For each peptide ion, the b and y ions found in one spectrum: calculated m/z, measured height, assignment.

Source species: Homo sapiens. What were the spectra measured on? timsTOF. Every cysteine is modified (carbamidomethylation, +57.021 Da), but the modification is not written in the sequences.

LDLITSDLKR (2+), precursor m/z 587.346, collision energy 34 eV
229.118=46 b2; 342.202=50 b3; 416.298=79 y3; 531.325=56 y4; 556.334=47 b5; 618.357=42 y5; 643.366=40 b6; 719.405=100 y6; 832.489=83 y7; 945.573=42 y8;
1060.600=47 y9

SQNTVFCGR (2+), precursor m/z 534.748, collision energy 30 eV
216.098=15 b2; 232.140=24 y2; 330.141=20 b3; 392.171=8 y3; 431.188=23 b4; 530.257=22 b5; 539.240=100 y4; 638.308=21 y5; 739.356=29 y6; 853.398=100 y7

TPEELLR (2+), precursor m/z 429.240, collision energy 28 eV
199.108=7 b2; 288.203=25 y2; 328.150=21 b3; 401.287=37 y3; 457.193=10 b4; 530.330=31 y4; 659.372=100 y5; 756.425=26 y6

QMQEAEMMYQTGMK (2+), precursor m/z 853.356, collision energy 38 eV
260.106=52 b2; 278.153=35 y2; 335.175=68 y3; 388.165=49 b3; 436.222=54 y4; 517.208=40 b4; 564.281=31 y5; 588.245=14 b5; 717.287=56 b6; 727.344=100 y6;
848.328=16 b7; 858.385=46 y7; 989.425=62 y8; 1118.468=41 y9; 1142.432=39 b9; 1189.505=18 y10; 1270.490=23 b10; 1318.548=21 y11; 1446.606=52 y12; 1559.600=55 b13

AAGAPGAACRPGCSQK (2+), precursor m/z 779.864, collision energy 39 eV
271.140=49 b4; 425.214=75 b6; 496.251=45 b7; 567.289=73 b8; 579.255=40 y5; 676.308=84 y6; 727.319=43 b9; 883.420=53 b10; 992.440=41 y8; 1063.477=39 y9;
1134.514=42 y10; 1191.536=58 y11; 1288.589=100 y12

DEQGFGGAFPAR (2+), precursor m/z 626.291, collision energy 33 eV
245.077=45 b2; 343.209=68 y3; 373.135=35 b3; 430.157=38 b4; 490.277=50 y4; 561.314=24 y5; 577.225=38 b5; 618.336=31 y6; 634.247=29 b6; 675.357=56 y7;
691.268=21 b7; 762.305=25 b8; 822.426=48 y8; 879.447=100 y9; 909.374=22 b9; 1007.506=17 y10

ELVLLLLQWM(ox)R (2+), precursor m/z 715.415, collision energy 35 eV
243.134=80 b2; 322.154=95 y2; 342.202=42 b3; 455.286=63 b4; 508.234=61 y3; 568.370=60 b5; 636.292=80 y4; 681.455=31 b6; 749.376=28 y5; 794.539=71 b7;
862.460=68 y6; 975.544=100 y7; 1088.629=44 y8; 1187.697=31 y9

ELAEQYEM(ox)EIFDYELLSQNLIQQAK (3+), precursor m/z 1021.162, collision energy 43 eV
346.208=65 y3; 474.267=100 y4; 571.272=40 b5; 587.351=67 y5; 628.372=75 y11(2+); 700.435=88 y6; 734.336=65 b6; 814.478=74 y7; 863.378=49 b7; 942.537=54 y8;
1029.569=55 y9; 1139.456=48 b9; 1142.653=75 y10; 1252.540=28 b10; 1399.609=46 b11; 1466.718=50 y24(2+)

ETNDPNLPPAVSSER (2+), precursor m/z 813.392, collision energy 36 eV
460.167=67 b4; 745.384=100 y7; 784.347=68 b7; 842.437=77 y8; 955.521=57 y9; 1049.490=27 b10

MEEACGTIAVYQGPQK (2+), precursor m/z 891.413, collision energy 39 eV
372.224=92 y3; 390.133=100 b3; 429.246=35 y4; 461.170=36 b4; 557.304=45 y5; 621.201=33 b5; 720.367=76 y6; 779.270=31 b7; 819.436=34 y7; 890.473=46 y8;
892.354=46 b8; 963.391=18 b9; 1003.557=22 y9; 1062.459=51 b10; 1161.626=54 y11; 1225.523=44 b11; 1321.657=27 y12

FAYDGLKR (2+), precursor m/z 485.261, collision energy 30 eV
219.113=13 b2; 303.214=15 y2; 382.176=6 b3; 416.298=15 y3; 473.319=45 y4; 497.203=6 b4; 588.346=21 y5; 751.410=100 y6; 822.447=48 y7

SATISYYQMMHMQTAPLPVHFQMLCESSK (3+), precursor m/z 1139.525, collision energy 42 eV
373.208=47 b4; 731.844=100 y12(2+); 836.913=65 y14(2+); 922.955=53 y16(2+); 977.947=39 b17(2+); 1121.034=47 y19(2+); 1252.075=51 y21(2+); 1397.636=52 y23(2+)

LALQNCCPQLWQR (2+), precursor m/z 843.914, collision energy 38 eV
298.213=86 b3; 303.178=50 y2; 489.257=90 y3; 540.314=60 b5; 602.341=85 y4; 700.345=77 b6; 827.452=100 y6; 860.375=45 b7; 957.428=45 b8; 987.483=45 y7;
1147.514=28 y8; 1261.557=40 y9; 1389.615=39 y10; 1512.709=32 b12

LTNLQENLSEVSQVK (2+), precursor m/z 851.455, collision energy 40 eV
246.181=43 y2; 329.182=65 b3; 374.240=40 y3; 442.266=56 b4; 461.272=44 y4; 560.340=54 y5; 570.325=42 b5; 689.383=33 y6; 699.367=47 b6; 776.415=40 y7;
813.410=18 b7; 889.499=72 y8; 926.494=23 b8; 1003.542=37 y9; 1013.526=26 b9; 1132.584=100 y10; 1142.569=39 b10; 1241.637=34 b11; 1260.643=31 y11; 1328.669=35 b12;
1373.727=20 y12; 1487.770=43 y13